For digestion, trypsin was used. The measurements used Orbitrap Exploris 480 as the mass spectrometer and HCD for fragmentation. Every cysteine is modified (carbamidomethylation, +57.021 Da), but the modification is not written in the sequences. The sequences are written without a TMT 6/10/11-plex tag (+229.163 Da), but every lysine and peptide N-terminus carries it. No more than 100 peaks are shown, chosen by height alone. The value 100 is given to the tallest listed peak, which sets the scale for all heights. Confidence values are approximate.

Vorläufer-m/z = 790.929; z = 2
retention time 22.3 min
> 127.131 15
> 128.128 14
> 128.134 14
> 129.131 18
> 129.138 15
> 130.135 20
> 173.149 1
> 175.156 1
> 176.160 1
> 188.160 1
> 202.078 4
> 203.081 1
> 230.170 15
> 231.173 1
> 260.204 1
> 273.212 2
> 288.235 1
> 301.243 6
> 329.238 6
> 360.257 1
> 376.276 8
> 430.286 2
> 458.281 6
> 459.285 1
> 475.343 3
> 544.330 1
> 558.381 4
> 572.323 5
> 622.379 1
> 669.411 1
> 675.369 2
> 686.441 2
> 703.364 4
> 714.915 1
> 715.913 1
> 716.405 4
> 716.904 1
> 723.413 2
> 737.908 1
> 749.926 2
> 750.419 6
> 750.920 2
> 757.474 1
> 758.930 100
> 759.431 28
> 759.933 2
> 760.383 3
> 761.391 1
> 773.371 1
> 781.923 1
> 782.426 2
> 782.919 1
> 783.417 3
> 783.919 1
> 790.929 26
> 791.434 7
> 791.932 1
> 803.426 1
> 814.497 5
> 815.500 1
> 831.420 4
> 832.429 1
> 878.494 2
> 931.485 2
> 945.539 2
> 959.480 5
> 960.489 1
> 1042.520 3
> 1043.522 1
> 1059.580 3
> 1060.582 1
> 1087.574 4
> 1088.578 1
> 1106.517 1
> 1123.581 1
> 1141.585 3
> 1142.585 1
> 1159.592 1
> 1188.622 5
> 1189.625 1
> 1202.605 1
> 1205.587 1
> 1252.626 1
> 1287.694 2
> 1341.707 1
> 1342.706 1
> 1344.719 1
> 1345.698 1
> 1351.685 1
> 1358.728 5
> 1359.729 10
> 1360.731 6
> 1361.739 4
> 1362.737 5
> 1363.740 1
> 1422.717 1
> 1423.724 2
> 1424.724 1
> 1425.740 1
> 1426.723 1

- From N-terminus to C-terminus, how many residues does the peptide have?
  It has 10 residues.

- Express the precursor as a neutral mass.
  1579.843 Da, obtained as 2 × (m/z − 1.00728).

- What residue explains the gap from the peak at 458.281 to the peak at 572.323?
  Taking the difference yields 114.042, in agreement with asparagine (N), residue mass 114.043.

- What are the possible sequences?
  VENMGAQM[+15.9949]VK [0.99]

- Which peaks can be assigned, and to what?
  127.13	reporter ion
128.13	reporter ion
128.13	reporter ion
129.13	reporter ion
129.14	reporter ion
130.14	reporter ion
230.17	intact tag
231.17	intact tag iso1
301.24	a1
329.24	b1
376.28	y1
430.29	a2
458.28	b2
459.29	b2 iso1
475.34	y2
544.33	a3
558.38	y3-64
572.32	b3
622.38	y3
675.37	a4
686.44	y4-64
703.36	b4
757.47	y5-64
758.93	precursor-64^2
759.43	precursor-64^2 iso1
759.93	precursor-64^2 iso2
760.38	b5
761.39	b5 iso1
781.92	precursor-18^2
782.43	precursor-18^2 iso1
790.93	precursor^2
791.43	precursor^2 iso1
791.93	precursor^2 iso2
803.43	a6
814.50	y6-64
815.50	y6-64 iso1
831.42	b6
832.43	b6 iso1
878.49	y6
931.49	a7
945.54	y7-64
959.48	b7
960.49	b7 iso1
1042.52	b8-64
1043.52	b8-64 iso1
1059.58	y8-64
1060.58	y8-64 iso1
1106.52	b8
1123.58	y8
1141.59	b9-64
1142.59	b9-64 iso1
1188.62	y9-64
1189.63	y9-64 iso1
1205.59	b9
1252.63	y9

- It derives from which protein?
  Chaperonin GroEL (groL, A0AAD0YWA6, Chryseobacterium indologenes), residues 65 to 74; number of other genes with the same peptide: 2.

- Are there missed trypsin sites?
  No, none.

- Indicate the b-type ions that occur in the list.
  b1, b2, b3, b4, b5, b6, b7, b8 and b9.